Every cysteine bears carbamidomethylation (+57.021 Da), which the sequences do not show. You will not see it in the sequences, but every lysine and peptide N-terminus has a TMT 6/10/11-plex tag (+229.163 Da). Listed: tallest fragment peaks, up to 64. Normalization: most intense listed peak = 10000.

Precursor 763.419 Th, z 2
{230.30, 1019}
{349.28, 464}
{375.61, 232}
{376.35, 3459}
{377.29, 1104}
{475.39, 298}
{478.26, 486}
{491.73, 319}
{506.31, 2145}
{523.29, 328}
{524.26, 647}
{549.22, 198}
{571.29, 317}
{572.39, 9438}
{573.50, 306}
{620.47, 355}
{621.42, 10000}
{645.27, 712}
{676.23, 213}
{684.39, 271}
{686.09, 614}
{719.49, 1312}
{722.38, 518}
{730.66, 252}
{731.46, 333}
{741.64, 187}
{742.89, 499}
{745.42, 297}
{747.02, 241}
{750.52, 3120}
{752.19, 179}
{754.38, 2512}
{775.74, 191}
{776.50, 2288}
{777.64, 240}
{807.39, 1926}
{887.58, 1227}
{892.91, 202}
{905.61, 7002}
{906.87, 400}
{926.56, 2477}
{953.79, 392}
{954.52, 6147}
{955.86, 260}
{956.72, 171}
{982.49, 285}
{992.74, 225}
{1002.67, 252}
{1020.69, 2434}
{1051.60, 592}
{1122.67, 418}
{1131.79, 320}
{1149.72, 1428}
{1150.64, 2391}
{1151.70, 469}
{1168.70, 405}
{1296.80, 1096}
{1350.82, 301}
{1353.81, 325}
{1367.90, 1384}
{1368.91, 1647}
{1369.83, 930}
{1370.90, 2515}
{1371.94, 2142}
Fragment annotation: {"y1 +K": 376.35, "y2 +V": 475.39, "y3 +P": 572.39, "y4 +F": 719.49, "y5 +G": 776.50, "y6 +E": 905.61, "y7 +D": 1020.69, "y8 +E": 1149.72, "b1 +F": 377.29, "b2 +E": 506.31, "b3 +D": 621.42, "b4 +E": 750.52, "b5 +G": 807.39, "b6 +F": 954.52, "b7 +P": 1051.60, "b8 +V": 1150.64, "y6-H2O": 887.58, "y7-H2O": 1002.67, "y8-H2O": 1131.79, "a1": 349.28, "a2": 478.26, "a4": 722.38, "a6": 926.56, "a8": 1122.67, "precursor-H2O++": 754.38, "y3 M+1": 573.50, "y5 M+1": 777.64, "b8 M+1": 1151.70}
First choice: FEDEGFPVK (confidence 99%)
Molecular formula: C66[13C]8H110N12[15N]2O20
Bonds covered: 8 of 8
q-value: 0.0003

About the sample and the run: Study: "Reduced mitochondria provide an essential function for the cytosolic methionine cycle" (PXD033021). Species of origin: Paratrimastix pyriformis. Experimental condition: material: cells; tmt channels: differential centrifugation subcellular fractions (LOPIT). Enzyme: trypsin. Fragment spectra were generated by CID and measured on Orbitrap Fusion. Fragments were measured at unit resolution, so match them within 0.5 m/z.